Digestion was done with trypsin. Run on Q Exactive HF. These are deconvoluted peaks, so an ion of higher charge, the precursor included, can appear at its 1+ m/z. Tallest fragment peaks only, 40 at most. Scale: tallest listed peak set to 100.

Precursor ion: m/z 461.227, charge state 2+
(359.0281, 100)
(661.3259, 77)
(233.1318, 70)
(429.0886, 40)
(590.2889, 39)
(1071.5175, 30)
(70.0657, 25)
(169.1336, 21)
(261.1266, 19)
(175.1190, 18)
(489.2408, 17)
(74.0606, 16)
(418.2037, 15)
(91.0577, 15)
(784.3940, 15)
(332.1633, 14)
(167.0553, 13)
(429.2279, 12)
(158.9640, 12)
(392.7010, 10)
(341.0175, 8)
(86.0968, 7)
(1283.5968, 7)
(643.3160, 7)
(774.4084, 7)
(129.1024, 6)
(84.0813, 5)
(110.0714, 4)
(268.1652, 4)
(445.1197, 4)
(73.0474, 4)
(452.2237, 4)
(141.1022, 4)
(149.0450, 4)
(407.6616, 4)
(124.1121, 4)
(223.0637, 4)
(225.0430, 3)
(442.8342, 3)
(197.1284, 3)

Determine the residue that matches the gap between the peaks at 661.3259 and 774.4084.
Measured gap 113.0825 versus residue mass 113.0841: a match to leucine or isoleucine (L/I).

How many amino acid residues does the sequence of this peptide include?
9 residues long.

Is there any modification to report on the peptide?
Yes. Modification list: oxidation on M1.

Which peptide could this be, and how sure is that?
* M(+15.99)IATAGADR, probability 99%

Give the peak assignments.
175.1190 y1, 418.2037 y4, 489.2408 y5, 590.2889 y6, 661.3259 y7, 774.4084 y8, 261.1266 b2, 332.1633 b3, 643.3160 y7-H2O, 197.1284 b2-CH4SO, 268.1652 b3-CH4SO, 233.1318 a2, 429.2279 precursor-CH4SO^2, 452.2237 precursor-H2O^2, 74.0606 imm(T), 86.0968 imm(L/I)

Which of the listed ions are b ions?
b2 and b3.

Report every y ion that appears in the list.
y1, y4, y5, y6, y7 and y8.

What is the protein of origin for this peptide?
50S ribosomal protein L10e (rpl10e, A0A060HGS7), residues 95 to 103.